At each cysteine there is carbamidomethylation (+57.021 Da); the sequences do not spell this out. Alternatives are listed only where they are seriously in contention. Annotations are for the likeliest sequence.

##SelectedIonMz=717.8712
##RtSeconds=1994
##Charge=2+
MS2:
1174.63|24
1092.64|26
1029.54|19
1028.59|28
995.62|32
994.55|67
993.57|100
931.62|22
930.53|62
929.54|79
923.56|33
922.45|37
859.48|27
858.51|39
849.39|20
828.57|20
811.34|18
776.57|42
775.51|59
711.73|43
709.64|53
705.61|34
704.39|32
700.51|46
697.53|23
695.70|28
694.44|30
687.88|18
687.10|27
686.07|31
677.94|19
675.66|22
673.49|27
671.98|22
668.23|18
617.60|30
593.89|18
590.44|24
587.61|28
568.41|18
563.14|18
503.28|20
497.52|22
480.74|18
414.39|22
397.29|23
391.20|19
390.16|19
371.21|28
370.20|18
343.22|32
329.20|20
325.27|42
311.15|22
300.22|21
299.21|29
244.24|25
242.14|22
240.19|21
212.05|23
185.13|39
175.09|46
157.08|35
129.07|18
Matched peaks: 993.57 y10, 994.55 y10 13C, 775.51 y8, 175.09 y1, 325.27 b4-H2O, 185.13 b2, 922.45 y9, 157.08 a2 or y1-H2O, 704.39 y7, 343.22 b4, 1028.59 b11-NH3, 1092.64 y11, 590.44 y6, 497.52 y10++, 414.39 a5, 242.14 b3, 503.28 y5, 390.16 y4, 1029.54 b11-NH3 13C
Suggested sequence: LAGTVAM[Oxidation]ANSLAGSR (near certain, 99%)
Modifications: oxidation on M7
Elemental formula: C58H103N19O21S
Monoisotopic mass: 1433.7297 Da
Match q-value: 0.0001
Organism: Toxoplasma gondii

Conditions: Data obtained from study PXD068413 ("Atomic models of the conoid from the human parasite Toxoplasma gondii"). Source organism: Toxoplasma gondii. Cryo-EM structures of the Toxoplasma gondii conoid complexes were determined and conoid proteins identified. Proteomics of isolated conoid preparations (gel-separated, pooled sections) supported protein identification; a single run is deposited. The proteins had been digested by trypsin. Mass spectrometer used: Orbitrap Eclipse. Fragment tolerance: 0.5 m/z.